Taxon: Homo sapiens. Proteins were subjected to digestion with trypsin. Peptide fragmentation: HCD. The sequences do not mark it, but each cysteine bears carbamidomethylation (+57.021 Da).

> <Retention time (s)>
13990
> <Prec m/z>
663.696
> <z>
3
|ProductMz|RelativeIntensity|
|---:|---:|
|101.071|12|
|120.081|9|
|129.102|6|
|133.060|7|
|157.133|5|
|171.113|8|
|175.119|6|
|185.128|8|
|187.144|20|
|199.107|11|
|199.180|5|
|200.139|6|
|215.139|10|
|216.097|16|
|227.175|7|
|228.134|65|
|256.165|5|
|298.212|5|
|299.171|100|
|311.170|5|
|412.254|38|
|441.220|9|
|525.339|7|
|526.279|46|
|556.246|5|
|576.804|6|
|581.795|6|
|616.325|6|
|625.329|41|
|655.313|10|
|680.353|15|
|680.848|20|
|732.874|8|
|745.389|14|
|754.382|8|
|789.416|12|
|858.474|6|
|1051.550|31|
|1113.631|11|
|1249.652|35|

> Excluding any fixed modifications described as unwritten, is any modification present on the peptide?
Modified: yes (carbamylation on the N-terminus).

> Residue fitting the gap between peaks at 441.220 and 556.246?
The spacing of 115.026 matches aspartate (D), whose residue mass is 115.027.

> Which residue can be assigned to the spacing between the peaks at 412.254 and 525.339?
Observed 113.085, residue mass 113.084, matched to leucine or isoleucine (L/I).

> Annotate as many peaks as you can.
y1 +R at 175.119, y3 +HE at 441.220, y4 +D at 556.246, y5 +V at 655.313, y6 +V at 754.382, y9 +PSL at 1051.550, y9(2+) at 526.279, y10(2+) +T at 576.804, y11 +P at 1249.652, y11(2+) at 625.329, y13(2+) +SQ at 732.874, y14(2+) +L at 789.416, b2 +[Carbamyl]-AL at 228.134, b3 +A at 299.171, b4 +I at 412.254, b5 +L at 525.339, y11-H2O(2+) at 616.325, y12-H2O(2+) at 680.353, y12-NH3(2+) at 680.848, a2 at 200.139, internal LA-CO at 157.133, internal PT-CO at 171.113, internal LA at 185.128, internal PT at 199.107, internal IL-CO at 199.180, internal SQ at 216.097, internal IL at 227.175, internal LAI at 298.212, Imm-Q at 101.071

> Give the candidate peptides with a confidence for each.
[Carbamyl]-ALAILSQPTPSLVVDHER, almost certain

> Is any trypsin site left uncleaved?
Missed cleavages: none.

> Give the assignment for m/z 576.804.
m/z 576.804 is assigned as y10(2+), that is, the last 10 residues (TPSLVVDHER), charge 2+.